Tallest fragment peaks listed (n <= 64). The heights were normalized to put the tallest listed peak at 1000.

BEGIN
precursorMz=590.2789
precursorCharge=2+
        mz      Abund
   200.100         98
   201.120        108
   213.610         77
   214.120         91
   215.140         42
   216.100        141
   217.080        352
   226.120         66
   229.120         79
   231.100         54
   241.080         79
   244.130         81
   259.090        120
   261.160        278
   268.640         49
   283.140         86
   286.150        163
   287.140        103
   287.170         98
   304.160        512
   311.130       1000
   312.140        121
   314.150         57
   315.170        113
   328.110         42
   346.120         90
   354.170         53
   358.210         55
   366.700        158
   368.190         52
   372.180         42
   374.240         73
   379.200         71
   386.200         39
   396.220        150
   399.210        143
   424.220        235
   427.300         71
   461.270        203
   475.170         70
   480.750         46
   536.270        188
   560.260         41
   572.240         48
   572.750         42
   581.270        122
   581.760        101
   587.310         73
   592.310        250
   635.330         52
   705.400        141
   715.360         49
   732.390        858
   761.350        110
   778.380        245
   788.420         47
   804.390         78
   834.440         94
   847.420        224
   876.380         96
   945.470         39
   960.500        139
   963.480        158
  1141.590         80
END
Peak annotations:
- y2 +NK, 261.160
- y3 +I, 374.240
- y4 +S, 461.270
- y5 +M, 592.310
- y6 +I, 705.400
- y7 +E, 834.440
- y8 +E, 963.480
- b2 +SE, 217.080
- b3 +E, 346.120
- b4 +E, 475.170
- y2-NH3, 244.130
- y8-H2O, 945.470
- b3-H2O, 328.110
- precursor-H2O^2+, 581.270
- precursor-NH3^2+, 581.760
Candidate: SEEEIMSINK, very likely, 90%
Error: -4.8 ppm | Intensity explained: 24% | Bond coverage: 7 of 9 | Residues whose order the peaks leave open: S1-E2, N9-K10

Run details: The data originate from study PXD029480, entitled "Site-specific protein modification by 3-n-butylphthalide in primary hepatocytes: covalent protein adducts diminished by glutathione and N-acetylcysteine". Sample origin: Rattus norvegicus. Enzyme used for proteolysis: trypsin. Spectra from Q Exactive HF-X.